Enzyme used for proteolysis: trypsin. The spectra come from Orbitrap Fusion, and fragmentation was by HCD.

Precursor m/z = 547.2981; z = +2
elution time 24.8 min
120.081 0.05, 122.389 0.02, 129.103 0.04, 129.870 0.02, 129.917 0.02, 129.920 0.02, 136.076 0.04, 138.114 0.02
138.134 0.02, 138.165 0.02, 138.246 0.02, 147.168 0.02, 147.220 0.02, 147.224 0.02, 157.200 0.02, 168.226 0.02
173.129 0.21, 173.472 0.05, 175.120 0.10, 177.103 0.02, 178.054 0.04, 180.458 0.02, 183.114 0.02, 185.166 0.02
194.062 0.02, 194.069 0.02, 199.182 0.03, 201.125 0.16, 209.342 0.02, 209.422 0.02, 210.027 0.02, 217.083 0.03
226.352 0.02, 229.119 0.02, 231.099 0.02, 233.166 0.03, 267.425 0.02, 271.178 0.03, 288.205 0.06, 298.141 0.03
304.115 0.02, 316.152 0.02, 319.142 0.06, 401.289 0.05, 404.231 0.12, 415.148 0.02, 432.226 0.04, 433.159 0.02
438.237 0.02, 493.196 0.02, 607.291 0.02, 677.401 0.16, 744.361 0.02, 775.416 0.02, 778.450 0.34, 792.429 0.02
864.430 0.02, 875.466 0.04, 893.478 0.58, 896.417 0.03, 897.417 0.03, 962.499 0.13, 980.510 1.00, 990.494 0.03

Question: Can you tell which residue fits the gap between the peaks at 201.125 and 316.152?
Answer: Peak-to-peak difference 115.027; matches aspartate (D), residue mass 115.027.

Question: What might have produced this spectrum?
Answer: ISDTEFILR
Match probability: 99%

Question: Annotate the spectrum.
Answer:
- y1, 175.120
- y2, 288.205
- y3, 401.289
- y5, 677.401
- y6, 778.450
- y7, 893.478
- y8, 980.510
- b2, 201.125
- b3, 316.152
- y2-NH3, 271.178
- y7-H2O, 875.466
- y7-H2O^2+, 438.237
- y8-H2O, 962.499
- b2-H2O, 183.114
- b3-H2O, 298.141
- a2, 173.129
- internal DT, 217.083
- internal TE, 231.099
- internal SDT, 304.115
- internal SDTE, 433.159
- internal DTEF, 493.196
- Imm-F, 120.081

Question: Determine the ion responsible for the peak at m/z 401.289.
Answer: At m/z 401.289 the ion is y3, which denotes the last 3 residues (ILR), charge 1+.